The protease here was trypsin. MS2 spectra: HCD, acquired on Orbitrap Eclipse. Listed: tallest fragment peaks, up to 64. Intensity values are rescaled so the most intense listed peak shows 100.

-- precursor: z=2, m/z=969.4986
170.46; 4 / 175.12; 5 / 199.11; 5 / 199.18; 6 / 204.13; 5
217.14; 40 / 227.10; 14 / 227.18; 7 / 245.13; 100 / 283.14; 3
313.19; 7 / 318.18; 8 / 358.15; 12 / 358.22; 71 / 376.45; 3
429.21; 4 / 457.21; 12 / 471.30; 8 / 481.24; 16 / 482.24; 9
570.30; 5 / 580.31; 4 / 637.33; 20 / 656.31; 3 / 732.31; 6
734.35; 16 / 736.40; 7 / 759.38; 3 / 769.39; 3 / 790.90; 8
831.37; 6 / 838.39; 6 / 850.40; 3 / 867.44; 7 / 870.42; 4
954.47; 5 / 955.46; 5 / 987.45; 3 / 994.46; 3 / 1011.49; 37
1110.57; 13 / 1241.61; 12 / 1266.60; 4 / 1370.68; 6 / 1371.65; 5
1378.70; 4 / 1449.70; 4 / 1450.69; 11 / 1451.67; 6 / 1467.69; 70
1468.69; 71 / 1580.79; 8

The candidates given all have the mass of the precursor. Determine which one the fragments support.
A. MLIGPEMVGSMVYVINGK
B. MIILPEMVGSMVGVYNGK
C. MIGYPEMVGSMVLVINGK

The answer is B.

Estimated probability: 0.99
Peaks accounted for: 199.11 = int. PE-CO; 199.18 = int. II-CO; 204.13 = y2; 217.14 = a2; 227.10 = int. PE; 227.18 = int. II; 245.13 = b2; 318.18 = y3; 358.15 = int. PEM; 358.22 = b3; 457.21 = int. PEMV; 471.30 = b4; 481.24 = y4; 580.31 = y5; 637.33 = y6; 734.35 = y14++; 736.40 = y7; 790.90 = y15++; 867.44 = y8; 954.47 = y9; 994.46 = y10-NH3; 1011.49 = y10; 1110.57 = y11; 1241.61 = y12; 1449.70 = y14-H2O; 1450.69 = y14-NH3; 1467.69 = y14; 1468.69 = y14 iso1; 1580.79 = y15